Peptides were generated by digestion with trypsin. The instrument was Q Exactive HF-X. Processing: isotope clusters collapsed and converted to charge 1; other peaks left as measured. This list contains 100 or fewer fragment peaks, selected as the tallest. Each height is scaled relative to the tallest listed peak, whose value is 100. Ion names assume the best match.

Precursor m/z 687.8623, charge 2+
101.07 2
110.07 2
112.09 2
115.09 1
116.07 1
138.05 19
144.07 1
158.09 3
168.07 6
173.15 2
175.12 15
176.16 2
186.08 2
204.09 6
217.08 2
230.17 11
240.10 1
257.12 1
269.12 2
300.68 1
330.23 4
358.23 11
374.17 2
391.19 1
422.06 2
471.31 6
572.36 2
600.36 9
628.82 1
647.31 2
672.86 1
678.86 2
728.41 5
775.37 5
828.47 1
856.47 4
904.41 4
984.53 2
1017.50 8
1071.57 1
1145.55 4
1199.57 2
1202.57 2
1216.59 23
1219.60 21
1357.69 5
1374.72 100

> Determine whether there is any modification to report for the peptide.
Yes, the peptide carries a TMT 6/10/11-plex tag on the N-terminus.

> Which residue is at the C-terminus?
R (arginine).

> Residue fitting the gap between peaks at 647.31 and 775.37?
They sit 128.06 apart, and that matches glutamine (Q) (residue mass 128.06).

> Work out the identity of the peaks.
175.12 -> y1 | 391.19 -> y3 | 647.31 -> y5 | 775.37 -> y6 | 904.41 -> y7 | 1017.50 -> y8 | 358.23 -> b1 | 471.31 -> b2 | 600.36 -> b3 | 728.41 -> b4 | 856.47 -> b5 | 984.53 -> b6 | 1071.57 -> b7 | 158.09 -> y1-NH3 | 374.17 -> y3-NH3 | 330.23 -> a1 | 572.36 -> a3 | 828.47 -> a5 | 678.86 -> prec-H2O++ | 1374.72 -> prec | 101.07 -> Q immonium | 112.09 -> R-NH3 immonium | 230.17 -> whole tag

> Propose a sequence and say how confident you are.
[TMT6plex]-QLEQQQSER (very high)

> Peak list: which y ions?
y1, y3, y5, y6, y7 and y8.

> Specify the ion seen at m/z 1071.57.
The annotation at m/z 1071.57 is b7, which stands for the first 7 residues (QLEQQQS), charge 1+.